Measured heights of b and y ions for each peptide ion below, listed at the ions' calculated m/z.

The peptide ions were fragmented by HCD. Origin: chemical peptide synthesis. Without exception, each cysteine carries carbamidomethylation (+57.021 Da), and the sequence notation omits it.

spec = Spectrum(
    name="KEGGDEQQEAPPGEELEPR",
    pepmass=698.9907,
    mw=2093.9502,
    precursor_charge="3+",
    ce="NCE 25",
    peakList={
    272.172: (70, "y2"),
    372.662: (10, "b7^2"),
    436.691: (20, "b8^2"),
    463.733: (50, "y8^2"),
    487.215: (30, "b5"),
    501.212: (90, "b9^2"),
    512.259: (999, "y9^2"),
    536.731: (50, "b10^2"),
    547.777: (30, "y10^2"),
    585.257: (30, "b11^2"),
    616.257: (20, "b6"),
    643.341: (20, "y5"),
    744.316: (40, "b7"),
    829.405: (30, "y7"),
    872.374: (30, "b8"),
    926.458: (210, "y8"),
    1001.417: (60, "b9"),
    1023.511: (380, "y9"),
    1072.454: (350, "b10"),
    1094.548: (30, "y10"),
    1223.590: (20, "y11")
}
)

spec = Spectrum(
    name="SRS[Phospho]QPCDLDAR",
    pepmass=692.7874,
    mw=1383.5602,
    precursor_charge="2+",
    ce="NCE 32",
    peakList={
    175.119: (110, "y1"),
    246.156: (999, "y2"),
    361.183: (30, "y3"),
    411.139: (50, "b3"),
    474.267: (140, "y4"),
    539.197: (20, "b4"),
    589.294: (60, "y5"),
    846.377: (320, "y7"),
    911.308: (110, "b7"),
    974.436: (60, "y8"),
    1024.392: (40, "b8"),
    1139.419: (290, "b9"),
    1141.434: (30, "y9")
}
)

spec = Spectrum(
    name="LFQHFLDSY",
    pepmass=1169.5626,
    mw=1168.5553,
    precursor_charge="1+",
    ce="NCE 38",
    peakList={
    182.081: (116, "y1"),
    261.160: (999, "b2"),
    269.113: (101, "y2"),
    389.218: (739, "b3"),
    526.277: (941, "b4"),
    673.346: (420, "b5"),
    781.352: (174, "y6"),
    786.430: (72, "b6")
}
)

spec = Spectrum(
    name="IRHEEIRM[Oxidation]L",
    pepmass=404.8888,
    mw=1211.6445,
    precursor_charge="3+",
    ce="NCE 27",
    peakList={
    132.102: (81, "y1"),
    204.129: (464, "b3^2"),
    268.651: (605, "b4^2"),
    270.192: (333, "b2"),
    333.172: (666, "b5^2"),
    389.714: (61, "b6^2"),
    407.251: (999, "b3"),
    435.238: (393, "y3"),
    467.764: (161, "b7^2"),
    472.237: (101, "y7^2"),
    536.294: (172, "b4"),
    541.282: (192, "b8^2"),
    548.323: (383, "y4"),
    550.287: (534, "y8^2"),
    665.337: (192, "b5"),
    677.365: (303, "y5"),
    806.408: (131, "y6")
}
)

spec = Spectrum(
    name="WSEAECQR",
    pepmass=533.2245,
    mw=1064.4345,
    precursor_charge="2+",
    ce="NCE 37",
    peakList={
    175.119: (170, "y1"),
    274.119: (60, "b2"),
    303.178: (90, "y2"),
    403.161: (10, "b3"),
    463.208: (370, "y3"),
    592.251: (320, "y4"),
    663.288: (699, "y5"),
    792.331: (619, "y6"),
    879.362: (999, "y7")
}
)

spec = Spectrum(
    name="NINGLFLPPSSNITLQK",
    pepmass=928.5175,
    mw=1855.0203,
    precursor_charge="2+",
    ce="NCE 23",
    peakList={
    399.199: (32, "b4"),
    489.303: (16, "y4"),
    512.283: (48, "b5"),
    659.351: (81, "b6"),
    772.435: (210, "b7"),
    987.547: (16, "y9"),
    1084.600: (999, "y10"),
    1197.684: (129, "y11"),
    1344.752: (145, "y12"),
    1514.858: (32, "y14")
}
)

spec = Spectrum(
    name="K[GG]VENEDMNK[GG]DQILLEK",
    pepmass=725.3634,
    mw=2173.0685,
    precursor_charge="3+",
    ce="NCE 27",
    peakList={
    147.113: (559, "y1"),
    276.155: (460, "y2"),
    342.214: (330, "b2"),
    389.239: (709, "y3"),
    415.188: (150, "b6^2"),
    471.256: (280, "b3"),
    502.324: (599, "y4"),
    550.819: (330, "y8^2"),
    607.841: (220, "y9^2"),
    615.408: (270, "y5"),
    658.799: (280, "b9^2"),
    673.361: (330, "y10^2"),
    714.342: (120, "b5"),
    730.874: (150, "y11^2"),
    743.466: (270, "y6"),
    780.341: (160, "b11^2"),
    829.369: (410, "b6"),
    836.883: (330, "b12^2"),
    852.417: (150, "y13^2"),
    858.493: (999, "y7"),
    893.425: (220, "b13^2"),
    916.938: (490, "y14^2"),
    960.409: (310, "b7"),
    1014.489: (140, "b15^2"),
    1074.452: (190, "b8"),
    1100.631: (160, "y8"),
    1214.674: (210, "y9")
}
)

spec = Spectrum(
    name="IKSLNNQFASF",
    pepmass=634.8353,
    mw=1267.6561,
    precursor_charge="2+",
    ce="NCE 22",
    peakList={
    166.086: (380, "y1"),
    242.186: (120, "b2"),
    253.118: (999, "y2"),
    324.155: (120, "y3"),
    329.218: (20, "b3"),
    399.727: (20, "b7^2"),
    442.302: (40, "b4"),
    471.224: (80, "y4"),
    473.261: (60, "b8^2"),
    508.780: (100, "b9^2"),
    552.296: (270, "b10^2"),
    556.345: (70, "b5"),
    599.282: (40, "y5"),
    670.388: (50, "b6"),
    713.325: (50, "y6"),
    798.447: (150, "b7"),
    827.368: (50, "y7"),
    940.452: (20, "y8"),
    945.515: (290, "b8"),
    1016.552: (919, "b9"),
    1027.484: (110, "y9"),
    1103.584: (250, "b10"),
    1155.579: (30, "y10")
}
)

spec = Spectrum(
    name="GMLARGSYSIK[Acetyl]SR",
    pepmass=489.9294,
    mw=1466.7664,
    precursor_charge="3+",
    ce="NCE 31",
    peakList={
    175.119: (30, "y1"),
    189.069: (70, "b2"),
    262.151: (50, "y2"),
    273.174: (20, "y4^2"),
    302.153: (10, "b3"),
    432.257: (210, "y3"),
    545.341: (90, "y4"),
    548.299: (30, "y9^2"),
    583.817: (340, "y10^2"),
    632.373: (140, "y5"),
    640.359: (999, "y11^2"),
    673.345: (40, "b7"),
    795.436: (20, "y6"),
    836.408: (40, "b8"),
    923.440: (40, "b9"),
    939.489: (30, "y8")
}
)

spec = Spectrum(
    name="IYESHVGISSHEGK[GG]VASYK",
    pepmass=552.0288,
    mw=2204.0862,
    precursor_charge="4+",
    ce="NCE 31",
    peakList={
    147.113: (70, "y1"),
    277.155: (40, "b2"),
    310.176: (30, "y2"),
    315.648: (20, "b5^2"),
    365.182: (10, "b6^2"),
    397.208: (30, "y3"),
    406.197: (20, "b3"),
    468.245: (40, "y4"),
    498.261: (10, "y8^2"),
    566.791: (40, "y9^2"),
    567.314: (50, "y5"),
    571.629: (100, "y15^3"),
    600.639: (160, "y16^3"),
    610.307: (30, "y10^2"),
    630.288: (20, "b5"),
    643.654: (290, "y17^3"),
    653.823: (80, "y11^2"),
    687.001: (10, "b18^3"),
    698.008: (999, "y18^3"),
    710.365: (40, "y12^2"),
    738.876: (320, "y13^2"),
    786.378: (20, "b7"),
    788.410: (150, "y14^2"),
    856.939: (40, "y15^2"),
    866.473: (70, "y7"),
    900.455: (90, "y16^2"),
    964.977: (20, "y17^2"),
    995.516: (50, "y8")
}
)

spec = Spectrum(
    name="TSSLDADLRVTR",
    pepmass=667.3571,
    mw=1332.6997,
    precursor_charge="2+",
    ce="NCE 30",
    peakList={
    175.119: (280, "y1"),
    189.087: (100, "b2"),
    276.119: (100, "b3"),
    375.235: (90, "y3"),
    380.227: (30, "y6^2"),
    415.746: (999, "y7^2"),
    473.259: (50, "y8^2"),
    529.801: (90, "y9^2"),
    573.317: (180, "y10^2"),
    616.833: (50, "y11^2"),
    644.420: (310, "y5"),
    690.294: (100, "b7"),
    830.484: (30, "y7"),
    945.511: (40, "y8"),
    1058.548: (50, "b10"),
    1159.595: (160, "b11")
}
)

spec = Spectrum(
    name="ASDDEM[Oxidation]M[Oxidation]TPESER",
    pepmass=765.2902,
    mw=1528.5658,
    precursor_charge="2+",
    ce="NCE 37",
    peakList={
    159.076: (80, "b2"),
    175.119: (210, "y1"),
    274.103: (40, "b3"),
    304.162: (60, "y2"),
    389.130: (50, "b4"),
    391.194: (260, "y3"),
    506.707: (20, "y8^2"),
    518.173: (30, "b5"),
    520.236: (50, "y4"),
    617.289: (999, "y5"),
    665.208: (10, "b6"),
    718.337: (320, "y6"),
    865.372: (160, "y7"),
    1012.407: (30, "y8"),
    1141.450: (20, "y9")
}
)

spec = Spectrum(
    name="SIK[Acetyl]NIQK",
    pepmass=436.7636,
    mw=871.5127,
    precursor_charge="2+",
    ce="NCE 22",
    peakList={
    147.113: (120, "y1"),
    201.123: (260, "b2"),
    275.171: (40, "y2"),
    336.706: (120, "y5^2"),
    371.229: (80, "b3"),
    388.255: (20, "y3"),
    393.248: (80, "y6^2"),
    485.272: (30, "b4"),
    502.298: (160, "y4"),
    598.356: (60, "b5"),
    672.404: (999, "y5"),
    726.414: (40, "b6")
}
)